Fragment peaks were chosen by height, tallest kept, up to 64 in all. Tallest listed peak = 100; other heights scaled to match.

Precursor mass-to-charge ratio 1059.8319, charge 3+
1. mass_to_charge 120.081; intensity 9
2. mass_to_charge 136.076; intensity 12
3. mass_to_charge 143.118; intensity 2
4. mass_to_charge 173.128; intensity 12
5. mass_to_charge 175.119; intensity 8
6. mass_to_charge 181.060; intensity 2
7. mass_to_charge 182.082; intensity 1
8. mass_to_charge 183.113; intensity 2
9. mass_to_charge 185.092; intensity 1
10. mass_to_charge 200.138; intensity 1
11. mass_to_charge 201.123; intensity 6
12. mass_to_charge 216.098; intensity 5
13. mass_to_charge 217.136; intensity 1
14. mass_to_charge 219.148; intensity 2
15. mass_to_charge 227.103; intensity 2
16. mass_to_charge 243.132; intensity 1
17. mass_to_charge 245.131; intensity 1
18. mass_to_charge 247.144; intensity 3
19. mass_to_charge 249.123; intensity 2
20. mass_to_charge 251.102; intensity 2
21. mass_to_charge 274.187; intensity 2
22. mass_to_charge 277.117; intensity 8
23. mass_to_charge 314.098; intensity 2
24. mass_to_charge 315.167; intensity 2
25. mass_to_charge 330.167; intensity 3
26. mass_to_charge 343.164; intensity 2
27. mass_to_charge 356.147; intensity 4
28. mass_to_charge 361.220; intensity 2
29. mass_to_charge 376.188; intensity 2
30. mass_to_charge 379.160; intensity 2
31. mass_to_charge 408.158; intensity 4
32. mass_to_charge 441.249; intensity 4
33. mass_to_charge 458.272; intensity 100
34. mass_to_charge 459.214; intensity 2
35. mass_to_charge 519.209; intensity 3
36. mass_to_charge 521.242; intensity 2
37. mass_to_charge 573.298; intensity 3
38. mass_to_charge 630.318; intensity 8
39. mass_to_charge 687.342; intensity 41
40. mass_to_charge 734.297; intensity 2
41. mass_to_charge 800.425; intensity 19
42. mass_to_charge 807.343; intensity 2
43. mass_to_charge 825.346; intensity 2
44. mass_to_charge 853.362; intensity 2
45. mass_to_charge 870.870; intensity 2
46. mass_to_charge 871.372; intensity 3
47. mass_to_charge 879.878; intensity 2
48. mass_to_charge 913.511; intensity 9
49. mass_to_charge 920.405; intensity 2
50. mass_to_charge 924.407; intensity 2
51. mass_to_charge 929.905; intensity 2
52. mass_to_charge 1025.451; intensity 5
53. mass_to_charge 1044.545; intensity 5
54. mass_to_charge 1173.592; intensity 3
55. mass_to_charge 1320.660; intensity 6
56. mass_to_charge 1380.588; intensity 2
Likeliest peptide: SIEDSSPHATPEEYSQVFEMLLGGDPSVR (99%)
Calculated monoisotopic mass: 3176.4608 Da | Intensity explained: 96% | Bond coverage: 19 of 28 | From protein: Peroxisomal carnitine O-octanoyltransferase (Crot, Q9DC50) | Protein positions: 277-305 | Taxon: Mus musculus | Termini: one end was not made by the enzyme
Fragment matches:
1. mass_to_charge 120.081; intensity 9; ion immonium F
2. mass_to_charge 136.076; intensity 12; ion immonium Y
3. mass_to_charge 143.118; intensity 2; ion n/a
4. mass_to_charge 173.128; intensity 12; ion a2+
5. mass_to_charge 175.119; intensity 8; ion y1+
6. mass_to_charge 181.060; intensity 2; ion n/a
7. mass_to_charge 182.082; intensity 1; ion n/a
8. mass_to_charge 183.113; intensity 2; ion b2-H2O+
9. mass_to_charge 185.092; intensity 1; ion internal SP
10. mass_to_charge 200.138; intensity 1; ion n/a
11. mass_to_charge 201.123; intensity 6; ion b2+
12. mass_to_charge 216.098; intensity 5; ion internal SQ
13. mass_to_charge 217.136; intensity 1; ion internal ML-CO
14. mass_to_charge 219.148; intensity 2; ion internal VF-CO
15. mass_to_charge 227.103; intensity 2; ion internal PE
16. mass_to_charge 243.132; intensity 1; ion internal IE
17. mass_to_charge 245.131; intensity 1; ion internal ML
18. mass_to_charge 247.144; intensity 3; ion internal VF
19. mass_to_charge 249.123; intensity 2; ion internal FE-CO
20. mass_to_charge 251.102; intensity 2; ion internal YS
21. mass_to_charge 274.187; intensity 2; ion y2+
22. mass_to_charge 277.117; intensity 8; ion internal FE
23. mass_to_charge 314.098; intensity 2; ion n/a
24. mass_to_charge 315.167; intensity 2; ion internal SQV
25. mass_to_charge 330.167; intensity 3; ion b3+
26. mass_to_charge 343.164; intensity 2; ion internal LGGD
27. mass_to_charge 356.147; intensity 4; ion internal PEE
28. mass_to_charge 361.220; intensity 2; ion y3+
29. mass_to_charge 376.188; intensity 2; ion internal VFE
30. mass_to_charge 379.160; intensity 2; ion internal YSQ
31. mass_to_charge 408.158; intensity 4; ion internal FEM
32. mass_to_charge 441.249; intensity 4; ion y4-NH3+
33. mass_to_charge 458.272; intensity 100; ion y4+
34. mass_to_charge 459.214; intensity 2; ion n/a
35. mass_to_charge 519.209; intensity 3; ion internal PEEY
36. mass_to_charge 521.242; intensity 2; ion internal FEML
37. mass_to_charge 573.298; intensity 3; ion y5+
38. mass_to_charge 630.318; intensity 8; ion y6+
39. mass_to_charge 687.342; intensity 41; ion y7+
40. mass_to_charge 734.297; intensity 2; ion internal PEEYSQ
41. mass_to_charge 800.425; intensity 19; ion y8+
42. mass_to_charge 807.343; intensity 2; ion n/a
43. mass_to_charge 825.346; intensity 2; ion n/a
44. mass_to_charge 853.362; intensity 2; ion b8+
45. mass_to_charge 870.870; intensity 2; ion b16-H2O++
46. mass_to_charge 871.372; intensity 3; ion b16-H2O++ M+1
47. mass_to_charge 879.878; intensity 2; ion b16++
48. mass_to_charge 913.511; intensity 9; ion y9+
49. mass_to_charge 920.405; intensity 2; ion b17-H2O++
50. mass_to_charge 924.407; intensity 2; ion b9+
51. mass_to_charge 929.905; intensity 2; ion n/a
52. mass_to_charge 1025.451; intensity 5; ion b10+
53. mass_to_charge 1044.545; intensity 5; ion y10+
54. mass_to_charge 1173.592; intensity 3; ion y11+
55. mass_to_charge 1320.660; intensity 6; ion y12+
56. mass_to_charge 1380.588; intensity 2; ion b13+

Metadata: Derived from Mus musculus. Conditions of this sample: material: kidney mitochondrial membranes; genotype: wild type; health: healthy; time: age 4-5 weeks. Protease for the digest: trypsin. Instrument = Q Exactive HF; fragmentation = HCD.